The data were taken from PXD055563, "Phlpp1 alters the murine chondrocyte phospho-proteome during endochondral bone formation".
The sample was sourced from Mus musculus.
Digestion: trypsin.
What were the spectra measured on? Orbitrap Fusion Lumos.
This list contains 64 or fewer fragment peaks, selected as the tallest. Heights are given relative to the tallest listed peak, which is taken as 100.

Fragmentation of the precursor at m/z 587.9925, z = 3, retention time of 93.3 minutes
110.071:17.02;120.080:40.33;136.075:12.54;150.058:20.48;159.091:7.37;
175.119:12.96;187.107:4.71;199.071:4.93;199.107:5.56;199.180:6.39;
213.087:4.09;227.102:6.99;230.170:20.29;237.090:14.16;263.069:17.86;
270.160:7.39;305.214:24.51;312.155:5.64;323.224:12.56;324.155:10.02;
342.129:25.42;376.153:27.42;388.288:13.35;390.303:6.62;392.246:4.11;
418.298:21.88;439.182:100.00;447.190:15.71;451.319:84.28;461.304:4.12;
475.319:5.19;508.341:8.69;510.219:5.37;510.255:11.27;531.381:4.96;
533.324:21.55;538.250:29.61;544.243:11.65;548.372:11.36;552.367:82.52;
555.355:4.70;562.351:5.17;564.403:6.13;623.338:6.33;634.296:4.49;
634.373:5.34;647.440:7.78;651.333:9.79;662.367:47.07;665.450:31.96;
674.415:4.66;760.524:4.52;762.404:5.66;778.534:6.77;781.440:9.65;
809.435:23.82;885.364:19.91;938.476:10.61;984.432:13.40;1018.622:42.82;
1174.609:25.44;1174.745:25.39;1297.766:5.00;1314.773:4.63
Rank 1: M(ox)DLAPPEDVLLTK(tmtpro)
Reliability: 0.99
Modified residues: oxidation on M1 and a TMTpro tag on K13
Monoisotopic mass: 1760.9555 Da
Precursor error: +0.1 ppm
Explained intensity: 50%
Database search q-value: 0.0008
Protein's organism: Mus musculus
Observed mass: 1760.956 Da
Order not fixed by the main ion series: M1-D2, P6-D8
Assigned peaks: 451.32 is y1, 552.37 is y2, 665.45 is y3, 778.53 is y4, 263.07 is b2, 376.15 is b3, 447.19 is b4, 544.24 is b5, 885.36 is b8, 984.43 is b9, 647.44 is y3-H2O, 760.52 is y4-H2O, 1297.77 is y9-H2O, 199.07 is b2-CH4SO, 312.16 is b3-CH4SO, 324.16 is internal-PPE, 342.13 is internal-PED, 439.18 is internal-PPED, 538.25 is internal-PPEDV, 651.33 is internal-PPEDVL, 305.21 is cleaved tag